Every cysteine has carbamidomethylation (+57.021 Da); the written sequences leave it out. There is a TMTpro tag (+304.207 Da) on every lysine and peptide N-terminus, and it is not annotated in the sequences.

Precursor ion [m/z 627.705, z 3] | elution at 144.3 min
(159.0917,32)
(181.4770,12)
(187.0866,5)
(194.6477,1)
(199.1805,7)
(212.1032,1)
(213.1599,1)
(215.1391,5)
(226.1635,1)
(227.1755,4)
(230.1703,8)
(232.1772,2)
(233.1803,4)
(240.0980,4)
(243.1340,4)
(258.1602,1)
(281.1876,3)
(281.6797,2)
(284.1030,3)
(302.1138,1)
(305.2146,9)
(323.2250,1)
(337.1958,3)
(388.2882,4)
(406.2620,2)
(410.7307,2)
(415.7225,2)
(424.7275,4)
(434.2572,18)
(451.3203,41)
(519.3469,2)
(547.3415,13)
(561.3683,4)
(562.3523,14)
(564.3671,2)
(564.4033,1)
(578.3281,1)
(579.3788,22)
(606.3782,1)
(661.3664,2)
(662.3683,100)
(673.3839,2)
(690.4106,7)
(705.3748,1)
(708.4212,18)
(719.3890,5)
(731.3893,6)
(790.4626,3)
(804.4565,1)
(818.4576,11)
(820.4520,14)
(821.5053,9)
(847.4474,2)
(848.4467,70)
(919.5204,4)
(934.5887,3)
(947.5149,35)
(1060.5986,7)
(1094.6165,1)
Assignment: EIDWVLLEQK - 99%
Mods: only the fixed ones
Molecular formula: C75[13C]14H143N15[15N]4O24
Bond coverage: 9 of 9
Neutral mass: 1880.093 Da
Fragment assignments: y1 (451.32), y1++ (226.16), y2 (579.38), y3 (708.42), y4 (821.51), y5 (934.59), b1 (434.26), b2 (547.34), b3 (662.37), b4 (848.45), b5 (947.51), b6 (1060.60), y2-H2O (561.37), y2-NH3 (562.35), y2-NH3++ (281.68), y3-H2O (690.41), a1 (406.26), a2 (519.35), a4 (820.45), a5 (919.52), int. LL-CO (199.18), int. VL (213.16), int. LE-CO (215.14), int. LL (227.18), int. LE (243.13), int. DW (302.11), immonium W (159.09), cleaved tag (305.21)

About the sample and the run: Species listed for the study: Homo sapiens and Mus musculus. Sample details: run type: fraction series; material: hippocampus; tmt channels: wild type and Crbn knockout mice (4 each); fraction: 10. Proteolysis was carried out with trypsin. The mass spectrometer used was Orbitrap Eclipse, with HCD as the fragmentation method.